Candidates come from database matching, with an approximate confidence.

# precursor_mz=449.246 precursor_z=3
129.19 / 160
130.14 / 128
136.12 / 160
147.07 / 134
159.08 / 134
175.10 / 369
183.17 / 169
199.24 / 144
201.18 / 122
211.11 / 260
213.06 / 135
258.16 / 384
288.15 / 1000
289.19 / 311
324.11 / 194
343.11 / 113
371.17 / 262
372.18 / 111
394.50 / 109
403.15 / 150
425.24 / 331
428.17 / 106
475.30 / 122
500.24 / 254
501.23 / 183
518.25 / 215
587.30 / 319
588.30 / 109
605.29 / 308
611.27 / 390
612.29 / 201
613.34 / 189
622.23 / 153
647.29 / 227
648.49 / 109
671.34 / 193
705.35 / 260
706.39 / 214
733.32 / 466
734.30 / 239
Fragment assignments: 175.10 -> y1, 288.15 -> y2, 403.15 -> y3, 500.24 -> y4, 518.25 -> b4, 605.29 -> b5, 733.32 -> b6, 343.11 -> a3, 371.17 -> b3 or y6 2+, 734.30 -> b6 isotope
Match: RVDFSQLPDIR [confident]
Mods: none
Bonds covered: 7 of 10
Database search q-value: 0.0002
Organism: Trichodesmium erythraeum
Observed mass: 1344.716 Da

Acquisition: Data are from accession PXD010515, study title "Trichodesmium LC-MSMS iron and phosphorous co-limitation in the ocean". Sample source (organism): Trichodesmium erythraeum IMS101. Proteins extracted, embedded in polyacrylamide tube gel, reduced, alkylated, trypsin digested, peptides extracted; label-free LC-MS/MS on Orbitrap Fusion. For digestion, trypsin was used. These spectra were measured on Orbitrap Fusion. The fragment scans are low resolution (about ±0.5 m/z).